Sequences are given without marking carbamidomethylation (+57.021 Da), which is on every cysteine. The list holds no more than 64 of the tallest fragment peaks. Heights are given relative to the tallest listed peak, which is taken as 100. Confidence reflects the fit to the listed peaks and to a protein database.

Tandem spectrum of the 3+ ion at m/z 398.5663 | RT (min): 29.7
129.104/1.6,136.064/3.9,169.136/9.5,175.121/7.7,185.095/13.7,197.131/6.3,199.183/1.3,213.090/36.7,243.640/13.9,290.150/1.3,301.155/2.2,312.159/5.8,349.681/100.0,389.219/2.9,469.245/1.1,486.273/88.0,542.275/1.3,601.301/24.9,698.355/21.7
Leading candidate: LINQVVEHNK (0.60); or something else (0.40)
Fragment matches:
129.104/1.6 "?",136.064/3.9 "?",169.136/9.5 "?",175.121/7.7 "?",185.095/13.7 "?",197.131/6.3 "?",199.183/1.3 "a2",213.090/36.7 "?",243.640/13.9 "?",290.150/1.3 "?",301.155/2.2 "?",312.159/5.8 "?",349.681/100.0 "?",389.219/2.9 "?",469.245/1.1 "?",486.273/88.0 "?",542.275/1.3 "?",601.301/24.9 "?",698.355/21.7 "?"

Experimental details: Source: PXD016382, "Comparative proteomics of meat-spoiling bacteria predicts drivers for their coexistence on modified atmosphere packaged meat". Proteolysis was carried out with trypsin. Spectra were acquired by HCD fragmentation; the instrument was Q Exactive HF-X.